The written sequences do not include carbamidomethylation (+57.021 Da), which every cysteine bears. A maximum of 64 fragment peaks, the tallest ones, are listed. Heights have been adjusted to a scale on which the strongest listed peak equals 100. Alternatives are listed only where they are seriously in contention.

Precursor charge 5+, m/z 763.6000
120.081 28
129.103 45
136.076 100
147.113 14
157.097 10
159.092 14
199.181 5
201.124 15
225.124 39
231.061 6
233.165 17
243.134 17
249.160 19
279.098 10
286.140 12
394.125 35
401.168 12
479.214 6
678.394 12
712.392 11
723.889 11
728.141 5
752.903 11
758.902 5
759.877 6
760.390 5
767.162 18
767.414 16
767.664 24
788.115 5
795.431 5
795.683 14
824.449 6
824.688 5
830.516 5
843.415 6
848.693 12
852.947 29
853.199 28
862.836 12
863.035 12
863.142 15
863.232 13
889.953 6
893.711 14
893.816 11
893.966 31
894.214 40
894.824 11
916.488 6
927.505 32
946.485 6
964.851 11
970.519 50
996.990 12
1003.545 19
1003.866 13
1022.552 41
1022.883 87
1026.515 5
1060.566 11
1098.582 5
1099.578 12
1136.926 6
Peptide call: [Acetyl]-SLYDDLGVETSDSKTEGWSKNFKLLQSQLQVKK
P(correct): 90%
PTMs: acetylation on the N-terminus
Elemental formula: C169H269N43O57
Theoretical neutral mass: 3812.9472 Da
Explained intensity: 51%
Organism: Homo sapiens
Precursor neutral mass: 3812.964 Da
Fragment matches: Imm-F 120.081; y1-H2O 129.103; Imm-Y 136.076; y1 147.113; Imm-W 159.092; b2-H2O 225.124; b2 243.134; int(DLG) 286.140; int(YDD) 394.125; int(DDLG) 401.168; y7 830.516; y23+++ 893.816; y24+++ 927.505; y25+++ 970.519; y26+++ 1003.545; y27+++ 1022.552; y27+++ M+1 1022.883; y29+++ 1098.582; y30+++ 1136.926

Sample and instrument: organism=Homo sapiens. Sample conditions: strain: K562; material: nuclear fraction; extract: total protein; method: nanoLC-MS/MS Q Exactive Plus, data-dependent; fraction: unfractionated. The digest was prepared with trypsin. Fragmentation was carried out by HCD.